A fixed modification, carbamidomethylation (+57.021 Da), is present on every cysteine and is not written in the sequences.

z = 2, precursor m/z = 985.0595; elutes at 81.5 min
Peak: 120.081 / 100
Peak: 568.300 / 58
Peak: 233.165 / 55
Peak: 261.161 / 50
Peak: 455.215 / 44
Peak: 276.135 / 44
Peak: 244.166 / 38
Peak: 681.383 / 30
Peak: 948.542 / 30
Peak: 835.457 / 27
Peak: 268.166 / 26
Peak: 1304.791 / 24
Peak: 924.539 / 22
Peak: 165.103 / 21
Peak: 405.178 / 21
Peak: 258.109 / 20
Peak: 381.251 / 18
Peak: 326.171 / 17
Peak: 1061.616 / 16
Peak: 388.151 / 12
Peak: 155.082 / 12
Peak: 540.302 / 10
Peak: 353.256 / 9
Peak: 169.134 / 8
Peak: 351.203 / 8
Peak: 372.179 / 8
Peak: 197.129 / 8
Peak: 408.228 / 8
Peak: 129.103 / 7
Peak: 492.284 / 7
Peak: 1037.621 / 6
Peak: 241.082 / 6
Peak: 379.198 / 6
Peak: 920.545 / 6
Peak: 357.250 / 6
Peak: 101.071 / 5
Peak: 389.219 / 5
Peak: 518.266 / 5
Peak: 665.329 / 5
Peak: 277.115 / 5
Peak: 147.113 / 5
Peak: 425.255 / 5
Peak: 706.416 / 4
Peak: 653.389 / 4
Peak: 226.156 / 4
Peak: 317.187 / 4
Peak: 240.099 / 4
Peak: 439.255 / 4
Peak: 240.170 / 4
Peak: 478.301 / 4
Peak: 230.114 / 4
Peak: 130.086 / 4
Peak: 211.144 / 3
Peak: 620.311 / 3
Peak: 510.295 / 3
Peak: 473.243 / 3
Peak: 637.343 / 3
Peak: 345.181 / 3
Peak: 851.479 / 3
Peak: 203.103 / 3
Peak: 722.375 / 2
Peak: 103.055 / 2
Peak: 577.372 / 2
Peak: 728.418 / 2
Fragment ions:
m/z 147.113: y1 +K
m/z 244.166: y2 +P
m/z 357.250: y3 +I
m/z 728.418: y6 +EEI
m/z 924.539: y8 +PV
m/z 1037.621: y9 +L
m/z 1304.791: y12 +PGL
m/z 261.161: b2 +FL
m/z 408.228: b3 +F
m/z 665.329: b5 +QE
m/z 129.103: y1-H2O
m/z 130.086: y1-NH3
m/z 226.156: y2-H2O
m/z 233.165: a2
m/z 268.166: int PGL
m/z 326.171: int PVE
m/z 372.179: int EEI
m/z 381.251: int PGLL
m/z 389.219: int LFQ
m/z 405.178: int FQE
m/z 439.255: int LPVE
m/z 455.215: int PVEE
m/z 478.301: int PGLLP
m/z 568.300: int PVEEI
m/z 577.372: int PGLLPV
m/z 681.383: int PVEEII
m/z 101.071: immonium Q
m/z 120.081: immonium F
Plausible peptides:
* FLFQEPGLLPVEEIIPK (confidence 0.99)
PTMs: none
Molecular formula: C96H149N19O25
Calculated monoisotopic mass: 1968.0972 Da
Error: +3.7 ppm
Explained intensity: 64%
Backbone bonds with an ion: 9 of 16
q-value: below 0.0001
From protein: Glutamate--tRNA ligase (gltX, A0A0B7GWK5)
Neutral mass: 1968.104 Da

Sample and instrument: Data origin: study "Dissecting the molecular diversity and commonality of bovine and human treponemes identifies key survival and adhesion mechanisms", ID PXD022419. The sample: material: cell pellet. The digesting enzyme was trypsin. Recorded on Q Exactive.